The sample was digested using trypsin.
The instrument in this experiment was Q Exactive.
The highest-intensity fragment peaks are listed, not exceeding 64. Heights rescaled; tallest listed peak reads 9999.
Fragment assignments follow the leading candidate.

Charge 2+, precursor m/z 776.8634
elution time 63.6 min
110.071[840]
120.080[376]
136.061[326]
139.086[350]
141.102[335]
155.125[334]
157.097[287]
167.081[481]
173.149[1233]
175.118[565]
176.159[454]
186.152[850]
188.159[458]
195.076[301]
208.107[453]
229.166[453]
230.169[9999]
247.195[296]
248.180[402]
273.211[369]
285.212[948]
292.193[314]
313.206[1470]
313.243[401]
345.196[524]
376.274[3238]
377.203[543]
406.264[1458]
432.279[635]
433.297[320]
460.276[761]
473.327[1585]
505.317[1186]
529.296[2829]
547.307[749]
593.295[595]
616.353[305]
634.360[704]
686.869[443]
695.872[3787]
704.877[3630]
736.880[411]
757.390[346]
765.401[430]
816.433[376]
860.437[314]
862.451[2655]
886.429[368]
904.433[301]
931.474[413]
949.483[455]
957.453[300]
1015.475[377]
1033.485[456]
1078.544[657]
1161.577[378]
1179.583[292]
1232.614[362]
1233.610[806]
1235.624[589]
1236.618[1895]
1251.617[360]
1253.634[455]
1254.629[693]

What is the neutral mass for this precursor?
1551.712 Da, found by subtracting 1.00728 from the m/z and multiplying the difference by 2.

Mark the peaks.
376.274: y1, 505.317: y2, 634.360: y3, 765.401: y4, 862.451: y5, 377.203: b1, 616.353: y3-H2O, 931.474: y6-H3PO4, 1078.544: y7-H3PO4, 460.276: b2-CH4SO, 593.295: b3-H3PO4, 120.080: immonium F, 230.169: cleaved tag

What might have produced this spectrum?
[TMT6plex]-M[Oxidation]FS[Phospho]PMEEK[TMT6plex]
Certainty: firm

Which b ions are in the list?
b1.

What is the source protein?
AF4/FMR2 family member 4 (AFF4, Q9UHB7), residues 692 to 699.

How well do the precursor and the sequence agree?
Calculation gives m/z 776.8633, hence an error of +0.2 ppm.